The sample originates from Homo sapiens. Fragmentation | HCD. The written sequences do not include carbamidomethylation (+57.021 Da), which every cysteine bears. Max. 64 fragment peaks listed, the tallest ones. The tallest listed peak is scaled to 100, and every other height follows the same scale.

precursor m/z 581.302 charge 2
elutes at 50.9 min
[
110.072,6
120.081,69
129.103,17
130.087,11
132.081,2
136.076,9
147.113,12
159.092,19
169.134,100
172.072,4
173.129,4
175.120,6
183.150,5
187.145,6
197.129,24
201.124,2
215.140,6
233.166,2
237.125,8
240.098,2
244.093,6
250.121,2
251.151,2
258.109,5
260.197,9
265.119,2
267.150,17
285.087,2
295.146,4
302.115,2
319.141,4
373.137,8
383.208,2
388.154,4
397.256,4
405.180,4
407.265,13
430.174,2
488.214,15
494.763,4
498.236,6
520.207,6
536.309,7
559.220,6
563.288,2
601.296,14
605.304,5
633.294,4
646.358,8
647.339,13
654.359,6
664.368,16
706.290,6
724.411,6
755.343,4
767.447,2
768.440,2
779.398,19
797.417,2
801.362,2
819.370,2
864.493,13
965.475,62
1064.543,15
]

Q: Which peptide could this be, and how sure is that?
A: PVWDQEFLK - near certain

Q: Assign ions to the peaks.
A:
a2: 169.134
imm. F: 120.081
y7: 965.475
b2: 197.129
y6: 779.398
imm. W: 159.092
y1-18: 129.103
y5: 664.368
y8: 1064.543
y5-17: 647.339
y3: 407.265
y1: 147.113
y1-17: 130.087
y2: 260.197
int. DQE: 373.137
y5-18: 646.358
y4: 536.309
int. WDQE: 559.220
int. DQEF: 520.207
b4: 498.236
int. DQ: 244.093
int. QE: 258.109
int. QEF: 405.180
b6: 755.343
int. WD: 302.115
int. WDQ: 430.174
int. QE-18: 240.098
b3: 383.208

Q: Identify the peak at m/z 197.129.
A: The peak at m/z 197.129 is assigned to b2, which represents the first 2 residues (PV), charge 1+.

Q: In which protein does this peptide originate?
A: S-phase kinase-associated protein 1 (SKP1, P63208), residues 86 to 94.